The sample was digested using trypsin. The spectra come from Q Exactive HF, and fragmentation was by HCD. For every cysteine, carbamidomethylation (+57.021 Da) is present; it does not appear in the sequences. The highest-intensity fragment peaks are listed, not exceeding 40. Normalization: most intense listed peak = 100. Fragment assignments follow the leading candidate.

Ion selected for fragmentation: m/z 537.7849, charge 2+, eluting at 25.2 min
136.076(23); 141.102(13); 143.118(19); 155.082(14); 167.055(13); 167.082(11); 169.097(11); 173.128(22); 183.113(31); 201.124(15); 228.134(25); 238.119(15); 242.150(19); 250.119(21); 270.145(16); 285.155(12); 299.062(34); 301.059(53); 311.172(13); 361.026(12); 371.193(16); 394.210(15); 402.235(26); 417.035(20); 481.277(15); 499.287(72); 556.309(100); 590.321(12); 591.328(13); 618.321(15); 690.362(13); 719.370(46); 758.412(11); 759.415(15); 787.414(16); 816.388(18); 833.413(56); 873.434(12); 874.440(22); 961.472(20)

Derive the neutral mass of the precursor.
Take the m/z, subtract 1.00728, multiply what remains by 2, and you get 1073.555 Da.

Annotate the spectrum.
imm(Y)	136.076
int(GP)	155.082
int(IN)	228.134
b3	242.150
y6-17^2	270.145
int(GIN)	285.155
y4	402.235
y5-18	481.277
y5	499.287
y6	556.309
y7	719.370
y8-17	816.388
y8	833.413

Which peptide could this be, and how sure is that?
AGINYGPPGTK
Posterior probability: 99%

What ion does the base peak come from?
Peak m/z 556.309 -> y6: the last 6 residues (GPPGTK), charge 1+.

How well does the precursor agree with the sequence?
Error +4.4 ppm vs. calculated m/z 537.7826.

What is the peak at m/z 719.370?
Identity of m/z 719.370: y7 - the last 7 residues (YGPPGTK), charge 1+.